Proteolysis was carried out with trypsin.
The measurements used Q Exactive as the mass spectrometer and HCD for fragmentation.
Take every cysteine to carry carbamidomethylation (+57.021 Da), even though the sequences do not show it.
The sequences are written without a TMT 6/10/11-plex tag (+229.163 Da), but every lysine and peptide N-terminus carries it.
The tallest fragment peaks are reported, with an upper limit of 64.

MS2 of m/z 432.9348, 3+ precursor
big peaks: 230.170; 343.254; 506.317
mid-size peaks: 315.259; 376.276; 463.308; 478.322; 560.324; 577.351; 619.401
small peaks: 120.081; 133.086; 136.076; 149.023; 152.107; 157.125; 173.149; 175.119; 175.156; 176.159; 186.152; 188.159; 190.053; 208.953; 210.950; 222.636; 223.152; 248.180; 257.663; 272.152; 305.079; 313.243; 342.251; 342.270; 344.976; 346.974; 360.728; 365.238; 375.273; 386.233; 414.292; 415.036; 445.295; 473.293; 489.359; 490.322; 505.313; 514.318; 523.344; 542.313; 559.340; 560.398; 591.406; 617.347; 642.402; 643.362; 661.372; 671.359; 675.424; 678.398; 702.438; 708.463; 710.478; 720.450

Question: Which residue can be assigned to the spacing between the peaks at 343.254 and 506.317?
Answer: The gap amounts to 163.063; the matching residue is tyrosine (Y) at residue mass 163.063.

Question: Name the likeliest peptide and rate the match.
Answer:
1) LYLTNSK	99%

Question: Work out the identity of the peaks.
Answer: 136.076 -> Imm-Y, 223.152 -> y(2)-H2O++, 230.170 -> cleaved tag, 315.259 -> a(1), 343.254 -> b(1), 376.276 -> y(1), 445.295 -> y(2)-H2O, 463.308 -> y(2), 478.322 -> a(2), 506.317 -> b(2), 559.340 -> y(3)-H2O, 560.324 -> y(3)-NH3, 577.351 -> y(3), 591.406 -> a(3), 619.401 -> b(3), 661.372 -> y(4)-NH3, 678.398 -> y(4), 702.438 -> b(4)-H2O, 720.450 -> b(4)

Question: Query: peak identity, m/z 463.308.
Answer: The ion at m/z 463.308 is y(2), corresponding to the last 2 residues (SK), charge 1+.